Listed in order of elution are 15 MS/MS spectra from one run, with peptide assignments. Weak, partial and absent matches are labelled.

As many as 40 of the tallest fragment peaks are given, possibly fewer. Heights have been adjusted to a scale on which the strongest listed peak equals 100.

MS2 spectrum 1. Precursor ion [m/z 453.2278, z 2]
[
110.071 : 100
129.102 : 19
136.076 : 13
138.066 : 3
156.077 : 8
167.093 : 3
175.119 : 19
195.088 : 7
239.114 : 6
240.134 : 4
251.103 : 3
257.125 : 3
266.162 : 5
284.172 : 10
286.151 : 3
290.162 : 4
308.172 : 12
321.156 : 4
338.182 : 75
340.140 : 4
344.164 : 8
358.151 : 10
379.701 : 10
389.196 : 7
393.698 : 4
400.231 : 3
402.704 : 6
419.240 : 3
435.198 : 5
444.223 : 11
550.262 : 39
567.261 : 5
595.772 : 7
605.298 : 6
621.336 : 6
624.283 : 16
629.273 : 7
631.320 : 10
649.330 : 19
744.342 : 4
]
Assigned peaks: none
Rank 1: none found

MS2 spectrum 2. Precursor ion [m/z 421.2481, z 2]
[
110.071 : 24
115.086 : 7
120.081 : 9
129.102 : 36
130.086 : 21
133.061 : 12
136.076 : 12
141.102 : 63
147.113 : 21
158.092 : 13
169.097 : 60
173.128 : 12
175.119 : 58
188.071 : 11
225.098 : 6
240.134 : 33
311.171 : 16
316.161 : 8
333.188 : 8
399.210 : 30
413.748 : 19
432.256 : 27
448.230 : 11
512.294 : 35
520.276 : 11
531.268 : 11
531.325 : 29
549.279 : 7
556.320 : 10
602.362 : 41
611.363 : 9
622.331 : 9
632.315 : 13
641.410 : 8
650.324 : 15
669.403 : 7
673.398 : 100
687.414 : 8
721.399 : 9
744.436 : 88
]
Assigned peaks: 175.119 = y1 +R, 333.188 = y3 +SA, 432.256 = y4 +V, 531.325 = y5 +V, 602.362 = y6 +A, 673.398 = y7 +A, 744.436 = y8 +A, 169.097 = b2 +PA, 240.134 = b3 +A, 311.171 = b4 +A, 158.092 = y1-NH3, 316.161 = y3-NH3, 141.102 = a2
Rank 1: PAAAVVSAR
Match confidence: 0.99
Mods: none | Calculated monoisotopic mass: 840.4818 Da | Intensity explained: 59%

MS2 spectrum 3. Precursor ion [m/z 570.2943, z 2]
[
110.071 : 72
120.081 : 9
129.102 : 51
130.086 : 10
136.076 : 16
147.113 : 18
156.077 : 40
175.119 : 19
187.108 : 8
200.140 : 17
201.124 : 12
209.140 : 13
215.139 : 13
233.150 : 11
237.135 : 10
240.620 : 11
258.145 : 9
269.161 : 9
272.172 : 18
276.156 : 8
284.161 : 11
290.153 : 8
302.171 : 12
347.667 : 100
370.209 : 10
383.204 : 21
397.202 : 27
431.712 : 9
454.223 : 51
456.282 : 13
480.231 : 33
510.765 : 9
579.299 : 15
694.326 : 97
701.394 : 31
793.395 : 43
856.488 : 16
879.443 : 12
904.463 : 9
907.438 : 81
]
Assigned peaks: 233.150 = y2 +LT, 480.231 = b4, 579.299 = b5 +V, 290.153 = b5(2+), 694.326 = b6 +D, 347.667 = b6(2+), 793.395 = b7 +V, 397.202 = b7(2+), 907.438 = b8 +N, 454.223 = b8(2+), 510.765 = b9(2+) +L, 215.139 = y2-H2O, 879.443 = a8, 110.071 = immonium H
Rank 1: RAHDVDVNLT
Match confidence: 0.99
Mods: none | Calculated monoisotopic mass: 1138.5731 Da | Intensity explained: 58% | Specificity: one end was not made by the enzyme

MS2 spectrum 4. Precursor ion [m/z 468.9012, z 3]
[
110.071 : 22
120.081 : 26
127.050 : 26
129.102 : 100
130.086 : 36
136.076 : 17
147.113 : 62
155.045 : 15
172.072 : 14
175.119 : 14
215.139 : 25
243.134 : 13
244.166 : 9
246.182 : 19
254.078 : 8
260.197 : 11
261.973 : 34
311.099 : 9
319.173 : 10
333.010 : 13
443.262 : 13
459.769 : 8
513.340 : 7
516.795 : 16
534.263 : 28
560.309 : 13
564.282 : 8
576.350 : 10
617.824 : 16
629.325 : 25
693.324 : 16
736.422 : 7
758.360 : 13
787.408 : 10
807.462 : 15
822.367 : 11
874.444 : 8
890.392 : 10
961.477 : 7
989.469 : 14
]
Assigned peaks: 175.119 = y1 +R, 319.173 = y3 +SG, 534.263 = y5 +SQ, 758.360 = b6, 629.325 = y6-H2O, 110.071 = immonium H, 136.076 = immonium Y
Rank 1: NYTHELISQSGR
Match confidence: 0.55

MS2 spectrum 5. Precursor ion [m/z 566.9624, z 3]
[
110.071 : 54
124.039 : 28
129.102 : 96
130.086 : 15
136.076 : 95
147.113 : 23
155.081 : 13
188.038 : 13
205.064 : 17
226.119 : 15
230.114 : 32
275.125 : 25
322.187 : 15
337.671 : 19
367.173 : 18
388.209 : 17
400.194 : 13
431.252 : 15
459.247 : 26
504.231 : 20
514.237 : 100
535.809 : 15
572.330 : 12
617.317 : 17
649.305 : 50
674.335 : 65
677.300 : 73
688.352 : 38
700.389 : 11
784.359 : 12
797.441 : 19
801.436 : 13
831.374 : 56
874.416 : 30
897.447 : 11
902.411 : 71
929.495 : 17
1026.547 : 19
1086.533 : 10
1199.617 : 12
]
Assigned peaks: 147.113 = y1 +K, 674.335 = y6, 337.671 = y6(2+), 205.064 = b2 +GM[+15.9949], 784.359 = b7, 897.447 = b8 +L, 129.102 = y1-H2O, 130.086 = y1-NH3, 617.317 = b11-H2O(2+), 110.071 = immonium H
Rank 1: GM[+15.9949]IDHTLLKPEATEK
Match confidence: 0.90
Mods: oxidation on M2 | Calculated monoisotopic mass: 1697.8658 Da | Intensity explained: 27% | Specificity: one end was not made by the enzyme

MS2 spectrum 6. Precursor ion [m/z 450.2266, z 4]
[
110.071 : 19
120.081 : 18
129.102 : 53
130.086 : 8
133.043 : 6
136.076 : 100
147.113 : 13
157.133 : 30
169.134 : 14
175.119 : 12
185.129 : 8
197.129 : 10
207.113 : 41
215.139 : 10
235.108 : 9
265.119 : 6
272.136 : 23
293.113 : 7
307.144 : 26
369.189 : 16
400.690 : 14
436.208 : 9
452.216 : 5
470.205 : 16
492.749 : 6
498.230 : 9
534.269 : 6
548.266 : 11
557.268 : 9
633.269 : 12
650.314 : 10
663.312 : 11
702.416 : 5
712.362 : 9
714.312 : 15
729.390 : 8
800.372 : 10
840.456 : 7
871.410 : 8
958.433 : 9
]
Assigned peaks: 147.113 = y1 +K, 307.144 = y2 +C[+57.0215], 470.205 = y3 +Y, 633.269 = y4 +Y, 958.433 = y7 +PVE, 272.136 = b2 +RD, 369.189 = b3 +P, 498.230 = b4 +E, 712.362 = b6 +TL, 840.456 = b7 +K, 129.102 = y1-H2O, 130.086 = y1-NH3, 169.134 = int. PV-CO, 197.129 = int. PV, 215.139 = int. TL, 265.119 = int. EY-CO, 293.113 = int. EY, 133.043 = immonium C(cam), 136.076 = immonium Y
Rank 1: RDPETLKPVEYYC[+57.0215]K
Match confidence: 0.99
Mods: carbamidomethylation on C13 | Calculated monoisotopic mass: 1796.8767 Da | Intensity explained: 57% | Specificity: one end was not made by the enzyme

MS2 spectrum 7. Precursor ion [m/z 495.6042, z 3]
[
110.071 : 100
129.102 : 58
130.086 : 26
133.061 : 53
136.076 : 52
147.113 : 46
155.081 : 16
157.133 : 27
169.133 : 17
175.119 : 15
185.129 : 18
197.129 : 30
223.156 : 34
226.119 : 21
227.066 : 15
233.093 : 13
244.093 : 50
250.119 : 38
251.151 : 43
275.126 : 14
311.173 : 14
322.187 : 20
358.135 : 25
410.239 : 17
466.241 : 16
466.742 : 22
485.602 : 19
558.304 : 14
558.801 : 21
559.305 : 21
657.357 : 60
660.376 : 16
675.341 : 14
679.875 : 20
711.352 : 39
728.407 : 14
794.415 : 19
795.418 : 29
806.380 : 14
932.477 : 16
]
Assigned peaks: 175.119 = y1 +R, 711.352 = y7, 251.151 = b2 +HL, 223.156 = a2, 110.071 = immonium H
Rank 1: HLPVIVDPSHGTGR
Match confidence: 0.30
Runners-up: ISVKDNGIGIPEDK, probability 0.10
The fragments do not clearly separate these candidates.

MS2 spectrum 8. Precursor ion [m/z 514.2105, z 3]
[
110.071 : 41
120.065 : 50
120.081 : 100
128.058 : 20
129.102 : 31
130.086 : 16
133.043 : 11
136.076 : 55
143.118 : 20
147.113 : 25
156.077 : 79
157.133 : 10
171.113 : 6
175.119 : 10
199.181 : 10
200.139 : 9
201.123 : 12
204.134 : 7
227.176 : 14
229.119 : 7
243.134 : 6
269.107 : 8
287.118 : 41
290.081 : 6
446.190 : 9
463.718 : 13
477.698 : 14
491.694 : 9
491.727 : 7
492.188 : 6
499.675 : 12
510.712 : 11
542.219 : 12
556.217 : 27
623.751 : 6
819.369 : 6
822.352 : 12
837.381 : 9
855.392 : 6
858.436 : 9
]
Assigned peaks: 120.065 = y1 +T, 229.119 = b2 +ID, 822.352 = b7, 491.694 = b8(2+) +C[+57.0215], 556.217 = b9(2+) +E, 201.123 = a2, 290.081 = int. C[+57.0215]E, 110.071 = immonium H, 120.081 = immonium F, 133.043 = immonium C(cam), 136.076 = immonium Y
Rank 1: IDDHFGHC[+57.0215]EYFT
Match confidence: 0.75

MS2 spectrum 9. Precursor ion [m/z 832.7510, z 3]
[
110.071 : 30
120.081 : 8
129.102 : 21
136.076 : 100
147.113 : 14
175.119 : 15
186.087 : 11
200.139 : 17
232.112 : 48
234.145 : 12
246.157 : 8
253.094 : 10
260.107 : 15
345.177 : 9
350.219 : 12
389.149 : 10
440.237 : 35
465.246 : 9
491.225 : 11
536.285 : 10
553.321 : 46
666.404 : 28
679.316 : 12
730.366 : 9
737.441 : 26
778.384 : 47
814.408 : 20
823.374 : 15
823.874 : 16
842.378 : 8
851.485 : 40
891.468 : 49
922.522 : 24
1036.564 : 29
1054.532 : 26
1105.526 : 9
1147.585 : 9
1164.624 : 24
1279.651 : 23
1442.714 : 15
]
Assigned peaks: 175.119 = y1 +R, 246.157 = y2 +A, 440.237 = y4 +GH, 553.321 = y5 +L, 666.404 = y6 +I, 737.441 = y7 +A, 851.485 = y8 +N, 922.522 = y9 +A, 1036.564 = y10 +N, 1164.624 = y12 +GA, 1279.651 = y13 +D, 1442.714 = y14 +Y, 350.219 = b3 +IVH, 465.246 = b4 +D, 536.285 = b5 +A, 778.384 = b8 +GGQ, 891.468 = b9 +L, 1054.532 = b10 +Y, 186.087 = int. GQ, 253.094 = int. HD, 110.071 = immonium H, 136.076 = immonium Y
Rank 1: IVHDAGGQLYYDGANANAILGHAR
Match confidence: 0.99
Mods: none | Calculated monoisotopic mass: 2495.2306 Da | Intensity explained: 70%

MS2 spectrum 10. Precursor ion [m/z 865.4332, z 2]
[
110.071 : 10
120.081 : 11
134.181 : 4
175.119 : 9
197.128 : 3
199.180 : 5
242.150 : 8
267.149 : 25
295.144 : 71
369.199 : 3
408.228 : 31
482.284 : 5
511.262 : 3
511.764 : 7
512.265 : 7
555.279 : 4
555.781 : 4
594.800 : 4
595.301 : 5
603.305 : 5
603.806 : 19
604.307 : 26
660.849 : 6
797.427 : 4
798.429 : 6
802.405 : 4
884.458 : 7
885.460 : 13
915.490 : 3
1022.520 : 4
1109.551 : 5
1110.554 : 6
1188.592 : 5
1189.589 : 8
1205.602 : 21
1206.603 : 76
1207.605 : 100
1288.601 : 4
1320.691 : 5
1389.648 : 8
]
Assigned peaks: 175.119 = y1 +R, 802.405 = y6, 915.490 = y7 +L, 1288.601 = y10 +DEE, 1389.648 = y11 +T, 242.150 = b3 +AAV
Rank 1: AAVVTDEELEQELQR
Match confidence: 0.85
Mods: none | Calculated monoisotopic mass: 1728.8530 Da | Intensity explained: 7% | Specificity: one end was not made by the enzyme

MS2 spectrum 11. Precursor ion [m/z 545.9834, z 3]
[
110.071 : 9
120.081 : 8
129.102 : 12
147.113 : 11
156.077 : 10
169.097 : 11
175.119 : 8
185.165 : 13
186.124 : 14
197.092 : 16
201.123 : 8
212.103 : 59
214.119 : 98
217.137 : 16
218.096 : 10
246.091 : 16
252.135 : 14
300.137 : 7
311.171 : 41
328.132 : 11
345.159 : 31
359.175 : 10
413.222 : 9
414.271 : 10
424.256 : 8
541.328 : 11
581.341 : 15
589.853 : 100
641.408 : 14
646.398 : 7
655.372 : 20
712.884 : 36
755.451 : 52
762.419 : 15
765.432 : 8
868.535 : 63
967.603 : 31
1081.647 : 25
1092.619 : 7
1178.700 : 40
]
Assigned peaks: 147.113 = y1 +K, 414.271 = y4 +PGL, 641.408 = y6 +AR, 755.451 = y7 +N, 868.535 = y8 +I, 967.603 = y9 +V, 1081.647 = y10 +N, 541.328 = y10(2+), 1178.700 = y11 +P, 589.853 = y11(2+), 646.398 = y12(2+) +I, 214.119 = b2 +VN, 345.159 = b3 +M, 129.102 = y1-H2O, 581.341 = y11-NH3(2+), 197.092 = b2-NH3, 328.132 = b3-NH3, 186.124 = a2, 212.103 = int. PN, 218.096 = int. NM-CO, 246.091 = int. NM, 311.171 = int. PNV, 359.175 = int. NMI, 424.256 = int. IPNV
Rank 1: VNMIPNVINARPGLK
Match confidence: 0.99
Mods: none | Calculated monoisotopic mass: 1634.9290 Da | Intensity explained: 78% | Specificity: one end was not made by the enzyme

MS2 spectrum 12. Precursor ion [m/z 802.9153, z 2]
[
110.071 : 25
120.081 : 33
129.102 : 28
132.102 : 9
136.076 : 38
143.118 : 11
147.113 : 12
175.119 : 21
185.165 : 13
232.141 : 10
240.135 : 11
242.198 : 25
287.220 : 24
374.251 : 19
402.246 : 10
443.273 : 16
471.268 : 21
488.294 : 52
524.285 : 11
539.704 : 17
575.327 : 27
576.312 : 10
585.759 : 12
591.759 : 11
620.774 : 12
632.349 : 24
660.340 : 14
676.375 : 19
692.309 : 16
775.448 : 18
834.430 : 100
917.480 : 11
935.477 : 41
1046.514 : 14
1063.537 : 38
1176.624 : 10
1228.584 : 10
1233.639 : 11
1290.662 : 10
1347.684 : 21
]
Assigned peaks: 175.119 = y1 +R, 232.141 = y2 +G, 402.246 = y4 +GI, 834.430 = y8, 935.477 = y9 +T, 1063.537 = y10 +Q, 1176.624 = y11 +L, 1233.639 = y12 +G, 1290.662 = y13 +G, 1347.684 = y14 +G, 1046.514 = y10-NH3, 240.135 = b3-H2O, 524.285 = b7-H2O, 120.081 = immonium F
Rank 1: GTVGGGLQTPGFMGIGR
Match confidence: 0.99
Mods: none | Calculated monoisotopic mass: 1603.8141 Da | Intensity explained: 41% | Specificity: one end was not made by the enzyme

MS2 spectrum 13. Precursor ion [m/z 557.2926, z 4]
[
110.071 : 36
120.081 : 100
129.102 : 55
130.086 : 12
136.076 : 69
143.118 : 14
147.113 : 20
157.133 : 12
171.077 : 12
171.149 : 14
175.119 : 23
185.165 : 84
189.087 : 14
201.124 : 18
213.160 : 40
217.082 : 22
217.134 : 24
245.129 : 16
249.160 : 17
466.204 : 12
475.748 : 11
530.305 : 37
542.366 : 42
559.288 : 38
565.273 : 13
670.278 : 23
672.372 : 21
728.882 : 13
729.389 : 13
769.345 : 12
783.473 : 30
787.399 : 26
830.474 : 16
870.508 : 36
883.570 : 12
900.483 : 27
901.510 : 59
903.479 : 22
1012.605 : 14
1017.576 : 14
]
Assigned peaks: 147.113 = y1 +K, 542.366 = y5, 1012.605 = y9, 670.278 = b7, 769.345 = b8 +V, 129.102 = y1-H2O, 130.086 = y1-NH3, 110.071 = immonium H
Rank 1: HADTSTGVMSNLEELVPAVKK
Match confidence: 0.90
Mods: none | Calculated monoisotopic mass: 2225.1362 Da | Intensity explained: 20% | Specificity: one end was not made by the enzyme

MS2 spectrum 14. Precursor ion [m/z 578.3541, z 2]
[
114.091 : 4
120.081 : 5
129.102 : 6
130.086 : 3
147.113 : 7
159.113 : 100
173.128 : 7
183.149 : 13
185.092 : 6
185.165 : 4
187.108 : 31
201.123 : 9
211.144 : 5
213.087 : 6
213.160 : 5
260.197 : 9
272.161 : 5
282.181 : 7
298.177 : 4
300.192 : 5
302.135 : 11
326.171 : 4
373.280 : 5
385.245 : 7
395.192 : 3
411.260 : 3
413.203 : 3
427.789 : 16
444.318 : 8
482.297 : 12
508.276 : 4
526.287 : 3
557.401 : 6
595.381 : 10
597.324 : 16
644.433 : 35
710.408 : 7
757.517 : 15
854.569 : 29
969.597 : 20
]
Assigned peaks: 147.113 = y1 +K, 260.197 = y2 +L, 373.280 = y3 +I, 444.318 = y4 +A, 557.401 = y5 +L, 644.433 = y6 +S, 757.517 = y7 +I, 854.569 = y8 +P, 427.789 = y8(2+), 969.597 = y9 +D, 187.108 = b2 +SV, 302.135 = b3 +D, 129.102 = y1-H2O, 130.086 = y1-NH3, 159.113 = a2, 173.128 = int. IS-CO, 183.149 = int. PI-CO, 185.092 = int. DP-CO, 201.123 = int. IS, 211.144 = int. PI, 213.087 = int. DP, 272.161 = int. SLA, 298.177 = int. PIS, 326.171 = int. DPI, 385.245 = int. ISLA, 411.260 = int. PISL, 413.203 = int. DPIS, 482.297 = int. PISLA, 595.381 = int. PISLAI
Rank 1: SVDPISLAILK
Match confidence: 0.99
Mods: none | Calculated monoisotopic mass: 1154.6911 Da | Intensity explained: 87% | Specificity: one end was not made by the enzyme

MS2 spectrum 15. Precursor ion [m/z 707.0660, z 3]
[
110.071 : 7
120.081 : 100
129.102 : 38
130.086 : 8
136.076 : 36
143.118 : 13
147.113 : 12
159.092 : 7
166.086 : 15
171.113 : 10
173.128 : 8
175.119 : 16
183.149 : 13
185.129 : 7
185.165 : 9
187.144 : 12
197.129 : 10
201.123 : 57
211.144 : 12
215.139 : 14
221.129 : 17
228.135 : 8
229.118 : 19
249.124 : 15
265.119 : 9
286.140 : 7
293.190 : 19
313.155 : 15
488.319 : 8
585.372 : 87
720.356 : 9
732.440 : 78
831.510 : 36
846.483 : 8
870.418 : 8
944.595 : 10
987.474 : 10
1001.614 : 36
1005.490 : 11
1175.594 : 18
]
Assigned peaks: none
Rank 1: no reliable match

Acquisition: The protein sample was treated with trypsin for digestion. The instrument in this experiment was Orbitrap Exploris 480; ions were fragmented by HCD.